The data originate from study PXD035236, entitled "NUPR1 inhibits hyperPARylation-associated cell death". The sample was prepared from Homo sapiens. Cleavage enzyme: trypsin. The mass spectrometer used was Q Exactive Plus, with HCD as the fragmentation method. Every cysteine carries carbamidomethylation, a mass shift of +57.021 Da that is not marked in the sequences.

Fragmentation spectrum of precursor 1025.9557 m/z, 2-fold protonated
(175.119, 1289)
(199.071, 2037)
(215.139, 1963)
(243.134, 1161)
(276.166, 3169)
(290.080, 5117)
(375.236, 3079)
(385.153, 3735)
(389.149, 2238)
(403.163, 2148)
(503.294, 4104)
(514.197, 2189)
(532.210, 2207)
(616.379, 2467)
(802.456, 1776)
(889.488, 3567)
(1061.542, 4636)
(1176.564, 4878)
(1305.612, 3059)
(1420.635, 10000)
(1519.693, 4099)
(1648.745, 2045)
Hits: {"ELCEVDEDGDSWLQVTR": "almost certain, 99%"}
Mods: only the fixed ones | Molecular formula: C85H131N23O34S | Calculated monoisotopic mass: 2049.8949 Da | Mass error: +0.9 ppm | Intensity explained: 97% | Cleavages seen: 14 of 16 | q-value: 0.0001 | Taxon: Homo sapiens | Measured neutral mass: 2049.897 Da
Labelled peaks: {"1420.635": "y12", "290.080": "CE internal", "1176.564": "y10", "1061.542": "y9", "503.294": "y4", "1519.693": "y13", "385.153": "b3-H2O", "889.488": "y7", "276.166": "y2", "375.236": "y3", "1305.612": "y11", "616.379": "y5", "389.149": "CEV internal", "532.210": "b4", "514.197": "b4-H2O", "403.163": "b3", "1648.745": "y14", "215.139": "a2", "802.456": "y6", "175.119": "y1", "243.134": "b2"}